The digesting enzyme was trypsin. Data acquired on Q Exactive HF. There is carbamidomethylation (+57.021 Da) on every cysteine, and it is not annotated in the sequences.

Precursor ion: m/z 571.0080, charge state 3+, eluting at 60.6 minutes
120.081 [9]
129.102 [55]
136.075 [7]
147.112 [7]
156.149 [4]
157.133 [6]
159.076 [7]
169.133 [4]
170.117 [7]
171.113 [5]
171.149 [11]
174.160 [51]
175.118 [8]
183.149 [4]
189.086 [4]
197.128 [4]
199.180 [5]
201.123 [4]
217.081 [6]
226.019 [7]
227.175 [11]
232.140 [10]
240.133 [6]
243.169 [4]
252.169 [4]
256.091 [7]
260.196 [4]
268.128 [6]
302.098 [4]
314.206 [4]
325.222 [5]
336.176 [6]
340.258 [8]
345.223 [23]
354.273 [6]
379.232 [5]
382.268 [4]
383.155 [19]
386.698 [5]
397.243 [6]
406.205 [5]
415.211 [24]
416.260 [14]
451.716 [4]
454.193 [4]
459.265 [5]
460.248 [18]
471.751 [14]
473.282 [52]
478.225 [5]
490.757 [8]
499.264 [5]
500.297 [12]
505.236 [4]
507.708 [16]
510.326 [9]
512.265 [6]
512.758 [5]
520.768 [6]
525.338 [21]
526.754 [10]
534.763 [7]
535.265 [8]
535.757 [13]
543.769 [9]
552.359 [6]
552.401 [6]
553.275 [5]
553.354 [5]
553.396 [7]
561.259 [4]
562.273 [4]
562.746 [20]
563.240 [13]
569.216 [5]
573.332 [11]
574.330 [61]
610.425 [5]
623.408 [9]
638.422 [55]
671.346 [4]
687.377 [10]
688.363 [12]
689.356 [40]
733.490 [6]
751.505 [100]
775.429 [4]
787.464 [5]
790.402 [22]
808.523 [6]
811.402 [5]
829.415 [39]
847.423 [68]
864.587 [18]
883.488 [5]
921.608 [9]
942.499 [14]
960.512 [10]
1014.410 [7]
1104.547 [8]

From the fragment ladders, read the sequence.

The precursor is at m/z 571.0080, its charge is 3+, and its neutral mass is 1710.002 Da.

y ions in order from the C-terminus, measured from water plus a proton (19.018):
y1 175.118: +156.100 = R
y2 232.140: +57.022 = G
y3 345.223: +113.083 = L/I
y4 416.260: +71.037 = A
y5 473.282: +57.022 = G
y6 574.330: +101.048 = T
y7 689.356: +115.026 = D
y8 790.402: +101.046 = T
y9 847.423: +57.021 = G
y10 960.512: +113.089 = L/I
Intact peptide (MH+) less the final y ion: 750.50 = an unread stretch

From a start of one proton (1.007), the b ions read from the N-terminal end:
b? 325.222: +324.215 = an unread stretch
b? 525.338: +200.116 = possibly L/I + S, or T + V
b? 638.422: +113.084 = L/I
b? 751.505: +113.083 = L/I
b? 864.587: +113.082 = L/I
b? 921.608: +57.021 = G

The steps fix [324.215 Da][200.116 Da]LLLGTDTGALGR, where a mass stands for residues that they leave open. Any L could be I.

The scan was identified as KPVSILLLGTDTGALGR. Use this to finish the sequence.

KPV weighs 324.216, for the gap of 324.215.
SI weighs 200.116, for the gap of 200.116.
Calculated mass 1710.004 Da; observed 1710.002 Da.

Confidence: 0.99
Annotated peaks:
159.076,internal-GT
169.133,internal-PV-CO
171.113,internal-LG
175.118,y1
189.086,internal-TD-CO
197.128,internal-PV
199.180,internal-IL-CO
201.123,internal-SI
217.081,internal-TD
227.175,internal-IL
232.140,y2
314.206,internal-SIL
325.222,b3
336.176,y7-H2O²⁺
340.258,internal-ILL
345.223,y3
386.698,y8-H2O²⁺
397.243,internal-PVSI
415.211,y9-H2O²⁺
416.260,y4
471.751,y10-H2O²⁺
473.282,y5
510.326,internal-PVSIL
525.338,b5
574.330,y6
610.425,a6
623.408,internal-PVSILL
638.422,b6
671.346,y7-H2O
689.356,y7
733.490,b7-H2O
751.505,b7
790.402,y8
829.415,y9-H2O
847.423,y9
864.587,b8
921.608,b9
942.499,y10-H2O
960.512,y10